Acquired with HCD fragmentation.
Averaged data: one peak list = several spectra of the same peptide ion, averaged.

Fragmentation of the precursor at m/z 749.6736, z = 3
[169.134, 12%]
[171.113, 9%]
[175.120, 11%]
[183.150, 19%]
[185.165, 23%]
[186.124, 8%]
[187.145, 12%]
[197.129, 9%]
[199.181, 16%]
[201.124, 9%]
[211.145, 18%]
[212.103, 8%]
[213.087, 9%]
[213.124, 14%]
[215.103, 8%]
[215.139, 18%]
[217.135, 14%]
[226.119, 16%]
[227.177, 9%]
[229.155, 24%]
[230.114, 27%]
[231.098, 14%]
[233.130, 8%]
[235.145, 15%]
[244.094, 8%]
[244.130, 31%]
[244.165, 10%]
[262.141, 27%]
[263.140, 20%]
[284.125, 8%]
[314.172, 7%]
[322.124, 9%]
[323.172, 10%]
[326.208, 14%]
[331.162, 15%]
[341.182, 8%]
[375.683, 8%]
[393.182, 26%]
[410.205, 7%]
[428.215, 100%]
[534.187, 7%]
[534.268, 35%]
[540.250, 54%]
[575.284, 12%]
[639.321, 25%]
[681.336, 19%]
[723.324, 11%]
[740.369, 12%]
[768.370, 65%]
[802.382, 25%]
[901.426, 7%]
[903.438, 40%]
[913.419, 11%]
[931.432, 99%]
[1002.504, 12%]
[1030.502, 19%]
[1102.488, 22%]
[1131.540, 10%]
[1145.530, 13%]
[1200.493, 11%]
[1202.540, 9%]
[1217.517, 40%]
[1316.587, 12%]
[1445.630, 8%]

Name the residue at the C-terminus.
Lysine, K.

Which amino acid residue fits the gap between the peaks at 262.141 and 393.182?
Delta = 131.041; match: methionine (M) (residue mass 131.040).

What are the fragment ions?
int(VD): 215.103
int(YV-CO): 235.145
int(NE): 244.094
y2-H2O: 244.130
y2: 262.141
int(YV): 263.140
b6-H2O 2+: 375.683
y3: 393.182
int(YVF): 410.205
b4: 534.268
y4: 540.250
y5: 639.321
b5: 681.336
b12 2+: 723.324
a6: 740.369
b6: 768.370
y6: 802.382
a7: 903.438
b7-H2O: 913.419
b7: 931.432
a8: 1002.504
b8: 1030.502
y9: 1102.488
b9: 1145.530
y10-NH3: 1200.493
y10: 1217.517
b11: 1316.587
b12: 1445.630

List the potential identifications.
RYVDFSYVDGNEYVFMDK (very strong, 99%)